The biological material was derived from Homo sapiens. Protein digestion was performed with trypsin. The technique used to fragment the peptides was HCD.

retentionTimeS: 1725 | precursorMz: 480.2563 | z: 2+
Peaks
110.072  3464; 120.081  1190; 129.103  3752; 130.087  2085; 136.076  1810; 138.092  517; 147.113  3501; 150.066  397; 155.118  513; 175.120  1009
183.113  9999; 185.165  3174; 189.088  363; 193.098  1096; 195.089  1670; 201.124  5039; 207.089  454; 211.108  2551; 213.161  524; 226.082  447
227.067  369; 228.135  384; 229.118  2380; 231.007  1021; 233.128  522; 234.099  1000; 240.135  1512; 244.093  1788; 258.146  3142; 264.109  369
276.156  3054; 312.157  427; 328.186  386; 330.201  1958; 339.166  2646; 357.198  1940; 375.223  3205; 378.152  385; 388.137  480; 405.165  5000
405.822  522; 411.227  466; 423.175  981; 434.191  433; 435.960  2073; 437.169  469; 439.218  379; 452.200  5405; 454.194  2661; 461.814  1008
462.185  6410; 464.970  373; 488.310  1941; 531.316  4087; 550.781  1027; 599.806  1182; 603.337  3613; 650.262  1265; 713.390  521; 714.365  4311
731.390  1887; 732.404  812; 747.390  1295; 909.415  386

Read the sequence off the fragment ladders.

Precursor (2+) at m/z 480.2563: neutral mass 958.498 Da.

Stepping through the y ions from the C-terminus, beginning from water plus a proton (19.018):
y1 147.113: +128.095 = K
y2 276.156: +129.043 = E
y3 375.223: +99.067 = V
y4 488.310: +113.087 = L/I
y5 603.337: +115.027 = D
y6 731.390: +128.053 = Q
Step from the final y ion to the whole peptide (MH+): 228.12 = perhaps D + L/I, or E + V (order unknown)

Reading, N- to C-terminus: [gap 228.12]QDLVEK (unresolved stretches are given as masses). Each L may be isoleucine.

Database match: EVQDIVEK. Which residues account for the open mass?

Gap 228.12 -> EV (228.111)
Calculated mass 958.497 Da; observed 958.498 Da.

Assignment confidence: 99%
Fragment annotation: 129.10 -> y1-H2O, 130.09 -> y1-NH3, 147.11 -> y1, 201.12 -> a2, 211.11 -> b2-H2O, 229.12 -> b2, 258.15 -> y2-H2O, 276.16 -> y2, 328.19 -> int(DIV), 339.17 -> b3-H2O, 357.20 -> y6-H2O++, 375.22 -> y3, 454.19 -> b4-H2O, 488.31 -> y4, 603.34 -> y5, 713.39 -> y6-H2O, 714.37 -> y6-NH3, 731.39 -> y6